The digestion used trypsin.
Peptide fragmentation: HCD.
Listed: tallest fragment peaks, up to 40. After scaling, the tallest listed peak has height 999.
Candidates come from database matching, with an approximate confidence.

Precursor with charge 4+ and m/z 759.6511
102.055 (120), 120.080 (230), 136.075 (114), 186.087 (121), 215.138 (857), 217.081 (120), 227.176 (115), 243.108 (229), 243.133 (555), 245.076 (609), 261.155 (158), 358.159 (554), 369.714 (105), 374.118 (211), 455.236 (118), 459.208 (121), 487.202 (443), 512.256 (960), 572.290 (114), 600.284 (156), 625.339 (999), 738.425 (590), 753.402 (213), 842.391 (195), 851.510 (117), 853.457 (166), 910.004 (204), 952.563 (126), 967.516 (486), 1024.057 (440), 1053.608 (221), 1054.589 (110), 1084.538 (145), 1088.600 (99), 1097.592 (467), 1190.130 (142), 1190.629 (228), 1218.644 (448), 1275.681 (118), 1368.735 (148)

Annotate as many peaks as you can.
{"261.155": "y2 +NK", "455.236": "y4 +GH", "512.256": "y5 +G", "625.339": "y6 +L", "738.425": "y7 +I", "369.714": "y7++", "851.510": "y8 +L", "952.563": "y9 +T", "1053.608": "y10 +T", "1368.735": "y13 +DTV", "753.402": "y14++ +H", "853.457": "y16++ +SL", "910.004": "y17++ +L", "967.516": "y18++ +D", "1024.057": "y19++ +L", "1097.592": "y20++ +F", "1190.130": "y22++ +GQ", "1218.644": "y23++ +G", "243.133": "b2 +LE", "358.159": "b3 +D", "487.202": "b4 +E", "600.284": "b5 +L", "842.391": "b8 +GGQ", "1084.538": "b10-H2O", "215.138": "a2", "459.208": "a4", "572.290": "a5", "186.087": "internal-GQ", "217.081": "internal-DT", "227.176": "internal-LI", "243.108": "internal-GGQ", "245.076": "internal-ED", "374.118": "internal-EDE", "102.055": "imm(E)", "120.080": "imm(F)", "1190.629": "y22++ 13C"}

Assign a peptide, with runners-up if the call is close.
LEDELGGQFLDLSLHDTVTTLILGGHNK
Conf.: 0.99